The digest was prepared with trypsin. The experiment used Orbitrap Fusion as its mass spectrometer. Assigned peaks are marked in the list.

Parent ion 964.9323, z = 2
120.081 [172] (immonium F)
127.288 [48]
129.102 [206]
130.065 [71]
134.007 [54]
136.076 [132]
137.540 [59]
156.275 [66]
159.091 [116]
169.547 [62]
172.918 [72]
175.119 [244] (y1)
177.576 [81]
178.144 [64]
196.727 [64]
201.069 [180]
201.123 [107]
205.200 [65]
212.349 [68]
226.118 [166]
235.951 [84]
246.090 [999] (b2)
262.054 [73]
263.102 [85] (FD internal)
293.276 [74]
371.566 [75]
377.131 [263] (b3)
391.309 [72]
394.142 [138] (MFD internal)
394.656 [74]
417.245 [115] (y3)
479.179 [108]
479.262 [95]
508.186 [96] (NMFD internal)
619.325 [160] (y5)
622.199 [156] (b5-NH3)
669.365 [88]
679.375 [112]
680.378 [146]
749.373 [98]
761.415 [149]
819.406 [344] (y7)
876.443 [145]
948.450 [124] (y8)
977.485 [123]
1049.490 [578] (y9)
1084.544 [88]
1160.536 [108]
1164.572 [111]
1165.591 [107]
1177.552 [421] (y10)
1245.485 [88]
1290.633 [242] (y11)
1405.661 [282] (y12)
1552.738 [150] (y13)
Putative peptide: MNMFDIQTEAEAMLER
Match confidence: 99%
Mods: none
Calculated monoisotopic mass: 1927.8478 Da
Precursor error: +1.2 ppm
Matched intensity: 55%
Backbone bonds with an ion: 11 of 15
Measured neutral mass: 1927.850 Da
Residues whose order the peaks leave open: M1-N2, A10-E11, A12-M13, L14-E15